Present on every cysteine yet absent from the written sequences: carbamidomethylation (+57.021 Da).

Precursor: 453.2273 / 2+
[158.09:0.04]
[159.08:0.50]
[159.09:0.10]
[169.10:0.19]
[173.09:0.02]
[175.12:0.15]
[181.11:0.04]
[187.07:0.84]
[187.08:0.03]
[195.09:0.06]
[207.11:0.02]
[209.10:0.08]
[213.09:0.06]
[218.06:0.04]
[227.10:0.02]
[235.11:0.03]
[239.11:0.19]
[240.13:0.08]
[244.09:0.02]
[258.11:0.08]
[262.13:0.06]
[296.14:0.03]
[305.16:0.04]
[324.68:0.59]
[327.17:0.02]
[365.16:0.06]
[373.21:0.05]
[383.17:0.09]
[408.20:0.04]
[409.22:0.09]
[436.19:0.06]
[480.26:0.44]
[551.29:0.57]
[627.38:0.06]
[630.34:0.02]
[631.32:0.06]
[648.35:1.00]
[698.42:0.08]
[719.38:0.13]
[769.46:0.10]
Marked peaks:
y1: 175.12
y3: 409.22
y4: 480.26
y5: 551.29
y6: 648.35
y6^2: 324.68
y7: 719.38
b2: 187.07
b3: 258.11
y1-17: 158.09
y2-17: 305.16
y6-18: 630.34
y6-17: 631.32
a2: 159.08
int AP: 169.10
int SF-28: 207.11
int SF: 235.11
int AAP: 240.13
int PAAS: 327.17
Call: DAAPAASFR 99%
Cleavages seen: 6 of 8 | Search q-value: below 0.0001 | From protein: NADH-quinone oxidoreductase subunit G (nuoG, Q9I0J6) | Protein's organism: Pseudomonas aeruginosa | Residues the ladder does not order: D1-A2, S7-F8

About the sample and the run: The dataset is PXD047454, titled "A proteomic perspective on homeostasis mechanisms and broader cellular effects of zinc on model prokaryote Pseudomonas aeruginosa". Species sampled: Pseudomonas aeruginosa PAO1. The digestion used trypsin. Spectra from Q Exactive.